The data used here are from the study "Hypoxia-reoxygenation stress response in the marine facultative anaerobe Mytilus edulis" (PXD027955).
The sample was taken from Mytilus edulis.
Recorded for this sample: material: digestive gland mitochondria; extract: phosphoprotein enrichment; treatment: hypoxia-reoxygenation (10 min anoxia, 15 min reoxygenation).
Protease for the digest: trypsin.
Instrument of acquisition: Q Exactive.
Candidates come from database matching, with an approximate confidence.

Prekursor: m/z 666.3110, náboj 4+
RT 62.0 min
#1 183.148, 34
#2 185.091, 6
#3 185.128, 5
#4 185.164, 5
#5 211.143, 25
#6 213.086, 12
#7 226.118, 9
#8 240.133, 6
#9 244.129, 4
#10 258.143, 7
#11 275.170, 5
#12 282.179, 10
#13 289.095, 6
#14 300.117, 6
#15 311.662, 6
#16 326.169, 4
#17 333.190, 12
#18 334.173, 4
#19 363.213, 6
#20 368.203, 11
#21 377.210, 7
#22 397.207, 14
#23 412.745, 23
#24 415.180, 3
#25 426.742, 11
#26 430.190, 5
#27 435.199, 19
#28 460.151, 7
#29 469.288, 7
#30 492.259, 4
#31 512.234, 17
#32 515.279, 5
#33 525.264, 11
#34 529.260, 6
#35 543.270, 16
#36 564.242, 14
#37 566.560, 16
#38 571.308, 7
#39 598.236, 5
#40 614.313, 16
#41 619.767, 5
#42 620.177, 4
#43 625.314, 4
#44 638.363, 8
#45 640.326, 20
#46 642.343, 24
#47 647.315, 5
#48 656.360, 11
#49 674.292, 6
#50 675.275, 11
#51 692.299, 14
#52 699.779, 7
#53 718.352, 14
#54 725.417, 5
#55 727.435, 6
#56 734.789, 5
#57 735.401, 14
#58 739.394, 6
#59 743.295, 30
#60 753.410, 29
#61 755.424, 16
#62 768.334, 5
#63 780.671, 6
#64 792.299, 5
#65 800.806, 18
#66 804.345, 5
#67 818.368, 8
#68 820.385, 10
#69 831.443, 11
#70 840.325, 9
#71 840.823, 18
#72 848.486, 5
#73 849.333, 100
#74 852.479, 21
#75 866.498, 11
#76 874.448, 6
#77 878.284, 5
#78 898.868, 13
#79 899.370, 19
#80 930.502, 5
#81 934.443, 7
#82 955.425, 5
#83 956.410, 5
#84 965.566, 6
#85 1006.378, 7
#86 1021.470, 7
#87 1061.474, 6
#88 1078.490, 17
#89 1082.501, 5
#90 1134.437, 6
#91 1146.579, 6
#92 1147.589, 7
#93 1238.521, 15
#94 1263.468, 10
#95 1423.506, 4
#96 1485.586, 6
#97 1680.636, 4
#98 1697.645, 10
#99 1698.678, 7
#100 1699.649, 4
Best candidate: IPLADDKLVPDSC(cam)C(cam)GSNKQEC(cam)QK - very strong, 99%
Mods: carbamidomethylation on C13, carbamidomethylation on C14 and carbamidomethylation on C21 | Elemental formula: C108H180N32O40S3 | Calculated monoisotopic mass: 2661.2197 Da | Mass error: -1.8 ppm | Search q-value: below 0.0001 | Protein match: Tetraspanin (MEDL_59649, A0A8S3UZA6) | Position in protein: 168-190 | Taxon: Mytilus edulis | Observed mass: 2661.215 Da | Order not fixed by the main ion series: I1-P2, L3-D6, Q22-K23
Ion assignments: 275.170 is y2, 435.199 is y3, 564.242 is y4, 692.299 is y5, 820.385 is y6, 934.443 is y7, 1021.470 is y8, 1078.490 is y9, 1238.521 is y10, 619.767 is y10^2, 699.779 is y11^2, 1485.586 is y12, 743.295 is y12^2, 800.806 is y13^2, 1697.645 is y14, 849.333 is y14^2, 566.560 is y14^3, 898.868 is y15^2, 955.425 is y16^2, 211.143 is b2, 625.314 is b6, 753.410 is b7, 377.210 is b7^2, 866.498 is b8, 965.566 is b9, 258.143 is y2-17, 674.292 is y5-18, 675.275 is y5-17, 1061.474 is y9-17, 734.789 is y12-17^2, 792.299 is y13-17^2, 1680.636 is y14-17, 840.325 is y14-18^2, 840.823 is y14-17^2, 735.401 is b7-18, 368.203 is b7-18^2, 848.486 is b8-18, 183.148 is a2, 725.417 is a7, 185.091 is int. PD-28, 185.128 is int. LA, 213.086 is int. PD, 244.129 is int. DK, 282.179 is int. PLA, 289.095 is int. C(cam)Q, 300.117 is int. PDS, 397.207 is int. PLAD, 415.180 is int. LADD, 430.190 is int. ADDK, 460.151 is int. PDSC(cam), 512.234 is int. PLADD, 620.177 is int. PDSC(cam)C(cam), 640.326 is int. PLADDK, 899.370 is y15^2 iso1